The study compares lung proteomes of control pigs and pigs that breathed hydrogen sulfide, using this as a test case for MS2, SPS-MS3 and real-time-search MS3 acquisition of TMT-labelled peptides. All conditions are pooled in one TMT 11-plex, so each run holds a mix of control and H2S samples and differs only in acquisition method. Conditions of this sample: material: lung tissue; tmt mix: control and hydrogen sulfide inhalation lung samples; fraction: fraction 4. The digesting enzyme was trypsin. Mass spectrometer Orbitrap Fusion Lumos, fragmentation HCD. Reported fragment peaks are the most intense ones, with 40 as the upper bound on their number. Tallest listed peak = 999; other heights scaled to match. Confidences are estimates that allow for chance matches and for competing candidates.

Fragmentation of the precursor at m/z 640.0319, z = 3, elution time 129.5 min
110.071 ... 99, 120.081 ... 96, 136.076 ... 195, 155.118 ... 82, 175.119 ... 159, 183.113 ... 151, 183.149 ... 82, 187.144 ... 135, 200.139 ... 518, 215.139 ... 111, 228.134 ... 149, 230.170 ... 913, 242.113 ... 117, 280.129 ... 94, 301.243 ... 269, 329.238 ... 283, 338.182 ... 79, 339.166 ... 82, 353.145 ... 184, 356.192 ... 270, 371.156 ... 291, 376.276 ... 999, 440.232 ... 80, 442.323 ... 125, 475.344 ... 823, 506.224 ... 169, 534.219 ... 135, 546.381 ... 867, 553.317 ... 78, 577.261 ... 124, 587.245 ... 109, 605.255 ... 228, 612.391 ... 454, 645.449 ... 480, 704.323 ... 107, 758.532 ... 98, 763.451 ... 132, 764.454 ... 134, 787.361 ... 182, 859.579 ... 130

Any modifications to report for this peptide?
Yes. Present: a TMT 6/10/11-plex tag on K16.

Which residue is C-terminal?
Lysine (K)

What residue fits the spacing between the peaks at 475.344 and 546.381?
The gap amounts to 71.037; the matching residue is alanine (A) at residue mass 71.037.

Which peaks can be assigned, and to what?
{"376.28": "y1", "475.34": "y2", "546.38": "y3", "645.45": "y4", "758.53": "y5", "859.58": "y6", "228.13": "b2", "356.19": "b3", "338.18": "b3-H2O", "339.17": "b3-NH3", "200.14": "a2", "187.14": "int. TL-CO", "215.14": "int. TL", "242.11": "int. PGS", "371.16": "int. PGSE", "534.22": "int. PGSEY", "605.26": "int. PGSEYA", "136.08": "Y immonium", "230.17": "cleaved tag"}

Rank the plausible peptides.
NLQPGSEYAVTLVAVK(+229.16)
Confidence: 99%

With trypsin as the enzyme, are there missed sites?
It has none.

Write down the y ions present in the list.
y1, y2, y3, y4, y5 and y6.

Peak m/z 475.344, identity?
m/z 475.344 is assigned as y2, that is, the last 2 residues (VK), charge 1+.